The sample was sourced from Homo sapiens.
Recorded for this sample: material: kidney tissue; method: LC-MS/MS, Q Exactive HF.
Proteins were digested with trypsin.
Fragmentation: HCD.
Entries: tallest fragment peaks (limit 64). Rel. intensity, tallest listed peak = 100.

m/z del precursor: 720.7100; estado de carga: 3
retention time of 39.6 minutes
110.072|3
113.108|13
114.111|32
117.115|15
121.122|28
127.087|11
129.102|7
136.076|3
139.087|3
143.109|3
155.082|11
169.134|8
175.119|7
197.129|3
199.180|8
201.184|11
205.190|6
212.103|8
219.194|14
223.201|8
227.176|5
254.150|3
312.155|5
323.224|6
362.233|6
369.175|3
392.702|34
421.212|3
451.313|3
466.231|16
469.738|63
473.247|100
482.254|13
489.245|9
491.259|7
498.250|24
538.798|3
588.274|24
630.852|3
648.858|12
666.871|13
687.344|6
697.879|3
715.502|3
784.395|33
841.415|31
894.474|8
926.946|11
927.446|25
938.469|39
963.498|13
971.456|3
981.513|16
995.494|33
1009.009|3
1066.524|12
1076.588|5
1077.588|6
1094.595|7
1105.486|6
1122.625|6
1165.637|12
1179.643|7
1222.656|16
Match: LLRSHSQ[+0.9840]ASLAGPGPVDPSNR
Certainty: 0.90
Not ruled out: LLR[+0.9840]SHSQASLAGPGPVDPSNR (confidence 0.10)
The fragments leave the site open.
Monoisotopic mass: 2159.1083 Da
Bond coverage: 12 of 20
Protein's organism: Homo sapiens
Fragment annotation (top candidate): 473.247 = y4, 469.738 = y9++, 938.469 = y9, 392.702 = y7++, 995.494 = y10, 784.395 = y7, 841.415 = y8, 588.274 = y5, 498.250 = y10++, 981.513 = b9, 1222.656 = b12, 466.231 = PGPVD internal, 482.254 = b9-H2O++, 963.498 = b9-H2O, 1066.524 = y11, 1165.637 = b11, 127.087 = GP-CO internal, 155.082 = GP internal, 489.245 = y10-H2O++, 169.134 = PV-CO internal, 199.180 = a2, 212.103 = GPG internal, 894.474 = b8, 491.259 = b9++, 1094.595 = b10, 175.119 = y1, 1077.588 = b10-H2O isotope, 687.344 = y6, 312.155 = PVD internal, 1076.588 = b10-H2O, 227.176 = b2, 254.150 = GPV internal, 110.072 = Imm-H, 421.212 = y8++, 197.129 = PV internal, 538.798 = b10-H2O++, 369.175 = GPVD internal